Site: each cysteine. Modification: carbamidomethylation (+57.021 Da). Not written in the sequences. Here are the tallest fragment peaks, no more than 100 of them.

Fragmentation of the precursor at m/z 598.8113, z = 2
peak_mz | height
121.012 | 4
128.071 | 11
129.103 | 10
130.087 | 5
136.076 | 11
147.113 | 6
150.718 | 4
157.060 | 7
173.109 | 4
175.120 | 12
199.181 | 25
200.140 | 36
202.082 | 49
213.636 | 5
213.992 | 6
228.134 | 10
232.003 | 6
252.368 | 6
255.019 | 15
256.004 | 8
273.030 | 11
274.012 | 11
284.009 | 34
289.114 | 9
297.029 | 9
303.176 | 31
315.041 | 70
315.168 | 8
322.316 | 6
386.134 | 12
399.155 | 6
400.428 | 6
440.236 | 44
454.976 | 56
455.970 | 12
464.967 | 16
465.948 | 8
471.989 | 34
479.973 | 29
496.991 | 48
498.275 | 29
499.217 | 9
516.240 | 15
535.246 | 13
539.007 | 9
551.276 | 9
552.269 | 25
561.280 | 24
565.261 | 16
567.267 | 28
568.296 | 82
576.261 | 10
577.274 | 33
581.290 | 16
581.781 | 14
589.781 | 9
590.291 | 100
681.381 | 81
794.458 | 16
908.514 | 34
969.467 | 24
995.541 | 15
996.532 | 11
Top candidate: SNSNLIQHQR, probability 0.99
Formula: C48H81N19O17
Share of listed intensity explained: 45%
Bonds covered: 8 of 9
Source protein: Zinc finger protein 571 (ZNF571, Q7Z3V5)
Protein positions: 402-411
Observed mass: 1195.608 Da
Fragment annotation: 175.120 [y1], 200.140 [NL-CO internal], 202.082 [b2], 228.134 [NL internal], 289.114 [b3], 303.176 [y2], 315.168 [SNL internal], 386.134 [b4-NH3], 440.236 [y3], 498.275 [y8++], 499.217 [b5-NH3], 516.240 [b5], 551.276 [y4-NH3], 568.296 [y4], 590.291 [p-NH3++], 681.381 [y5], 794.458 [y6], 908.514 [y7], 995.541 [y8]

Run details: Organism(s): Homo sapiens. Ion dissociation was performed by HCD.